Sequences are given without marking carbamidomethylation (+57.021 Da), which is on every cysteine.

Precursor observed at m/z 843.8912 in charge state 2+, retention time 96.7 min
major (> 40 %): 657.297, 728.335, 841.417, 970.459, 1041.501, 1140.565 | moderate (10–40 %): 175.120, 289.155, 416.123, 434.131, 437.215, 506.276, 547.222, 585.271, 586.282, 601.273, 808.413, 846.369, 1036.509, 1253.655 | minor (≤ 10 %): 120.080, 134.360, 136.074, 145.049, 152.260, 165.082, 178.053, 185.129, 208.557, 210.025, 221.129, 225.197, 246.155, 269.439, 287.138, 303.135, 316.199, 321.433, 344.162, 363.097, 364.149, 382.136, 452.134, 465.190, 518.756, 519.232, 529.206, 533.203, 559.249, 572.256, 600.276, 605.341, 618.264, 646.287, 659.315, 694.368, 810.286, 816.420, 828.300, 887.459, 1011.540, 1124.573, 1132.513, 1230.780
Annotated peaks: 175.12 is y_1; 437.22 is y_3; 600.28 is y_4; 657.30 is y_5; 728.34 is y_6; 841.42 is y_7; 970.46 is y_8; 1041.50 is y_9; 1140.57 is y_10; 1253.66 is y_11; 363.10 is b_3; 434.13 is b_4; 547.22 is b_5; 646.29 is b_6; 846.37 is b_8; 416.12 is b_4-18; 529.21 is b_5-18; 185.13 is int(AI); 120.08 is F immonium; 136.07 is Y immonium
Call: DCSAIVAEIAGYFDR, 0.99
Modified residues: only the fixed ones
Calculated monoisotopic mass: 1685.7719 Da
Share of listed intensity explained: 66%
Bond coverage: 11 of 14
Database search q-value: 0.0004
Precursor neutral mass: 1685.768 Da
Order taken from the database: D1-S3, F13-D14

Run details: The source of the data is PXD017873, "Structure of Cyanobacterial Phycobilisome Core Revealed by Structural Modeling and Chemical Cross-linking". Source organism: Synechocystis sp. PCC 6803 substr. GT-S. Sample conditions: treatment: BS3 chemical cross-linking. Enzyme used for proteolysis: trypsin. Instrument | Q Exactive HF.